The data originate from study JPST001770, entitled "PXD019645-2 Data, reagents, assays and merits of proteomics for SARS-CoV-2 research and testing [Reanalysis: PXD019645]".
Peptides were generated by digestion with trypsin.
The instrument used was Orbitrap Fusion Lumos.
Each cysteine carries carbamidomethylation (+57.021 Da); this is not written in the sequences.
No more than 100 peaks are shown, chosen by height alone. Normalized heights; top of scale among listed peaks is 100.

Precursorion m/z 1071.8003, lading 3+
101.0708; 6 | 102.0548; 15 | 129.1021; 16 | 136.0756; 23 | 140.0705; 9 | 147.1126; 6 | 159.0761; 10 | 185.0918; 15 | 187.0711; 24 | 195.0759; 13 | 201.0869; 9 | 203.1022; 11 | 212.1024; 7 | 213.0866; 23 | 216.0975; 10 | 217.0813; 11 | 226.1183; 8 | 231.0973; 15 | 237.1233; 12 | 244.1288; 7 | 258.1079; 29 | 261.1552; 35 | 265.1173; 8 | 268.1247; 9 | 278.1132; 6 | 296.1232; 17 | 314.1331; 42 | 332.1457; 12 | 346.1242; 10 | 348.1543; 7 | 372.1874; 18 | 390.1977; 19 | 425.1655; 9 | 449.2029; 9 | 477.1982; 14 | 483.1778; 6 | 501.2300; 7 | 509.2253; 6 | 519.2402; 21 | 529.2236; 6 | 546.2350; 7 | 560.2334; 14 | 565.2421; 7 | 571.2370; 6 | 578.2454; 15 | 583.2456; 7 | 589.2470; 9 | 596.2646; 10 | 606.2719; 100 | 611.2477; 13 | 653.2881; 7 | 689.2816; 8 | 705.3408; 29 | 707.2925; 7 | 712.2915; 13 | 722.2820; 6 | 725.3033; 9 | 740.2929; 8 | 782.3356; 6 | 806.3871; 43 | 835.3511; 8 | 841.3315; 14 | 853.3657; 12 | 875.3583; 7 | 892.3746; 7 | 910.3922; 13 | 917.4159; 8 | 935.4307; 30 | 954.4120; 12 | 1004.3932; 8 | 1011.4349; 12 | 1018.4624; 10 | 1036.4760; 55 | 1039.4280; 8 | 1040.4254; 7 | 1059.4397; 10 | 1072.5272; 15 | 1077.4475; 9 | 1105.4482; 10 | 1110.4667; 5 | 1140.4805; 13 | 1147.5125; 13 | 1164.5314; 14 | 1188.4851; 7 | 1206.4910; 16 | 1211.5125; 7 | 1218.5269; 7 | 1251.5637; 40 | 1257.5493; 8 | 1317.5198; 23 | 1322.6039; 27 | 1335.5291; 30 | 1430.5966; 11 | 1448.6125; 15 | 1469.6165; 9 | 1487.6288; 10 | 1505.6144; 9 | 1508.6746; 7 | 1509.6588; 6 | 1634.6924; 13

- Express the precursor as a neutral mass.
  Evaluating 3 × (m/z − 1.00728) gives 3212.379 Da.

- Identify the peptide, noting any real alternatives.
  ETTYTEQSHEELGEAGEASQTETVSEENK
Posterior probability: 0.99

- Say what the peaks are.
  606.2719 is y5, 1036.4760 is y9, 806.3871 is y7, 314.1331 is b3-H2O, 1251.5637 is y11, 261.1552 is y2, 935.4307 is y8, 1335.5291 is b11, 258.1079 is int. EQ, 705.3408 is y6, 1322.6039 is y12, 187.0711 is int. GE, 1317.5198 is b11-H2O, 136.0756 is Y immonium, 213.0866 is b2-H2O, 519.2402 is y4, 390.1977 is y3, 372.1874 is y3-H2O, 1206.4910 is b10, 129.1021 is y1-H2O, 231.0973 is b2, 102.0548 is a1, 1448.6125 is b12, 578.2454 is b5-H2O, 477.1982 is b4-H2O, 1164.5314 is y10, 1147.5125 is y10-NH3, 1634.6924 is b14, 332.1457 is b3, 237.1233 is int. TY-CO, 853.3657 is b7, 203.1022 is a2, 1430.5966 is b12-H2O, 217.0813 is int. SE, 159.0761 is int. AS, 1487.6288 is b13-H2O, 216.0975 is int. QS, 1059.4397 is b9-H2O, 1018.4624 is y9-H2O, 346.1242 is int. SEE, 201.0869 is int. EA, 725.3033 is b6, 589.2470 is y5-NH3, 1077.4475 is b9, 917.4159 is y8-H2O, 265.1173 is int. TY, 835.3511 is b7-H2O, 707.2925 is b6-H2O, 244.1288 is y2-NH3, 1508.6746 is y14, 1188.4851 is b10-H2O, 501.2300 is y4-H2O, 653.2881 is y12-NH3(2+), 147.1126 is y1, 101.0708 is Q immonium

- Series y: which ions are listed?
  y1, y2, y3, y4, y5, y6, y7, y8, y9, y10, y11, y12 and y14.

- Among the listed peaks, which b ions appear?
  b2, b3, b6, b7, b9, b10, b11, b12 and b14.

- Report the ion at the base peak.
  m/z 606.2719 is due to y5, that is, the last 5 residues (SEENK), charge 1+.

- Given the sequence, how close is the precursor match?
  That is an error of +1.2 ppm, since the calculated m/z is 1071.7990.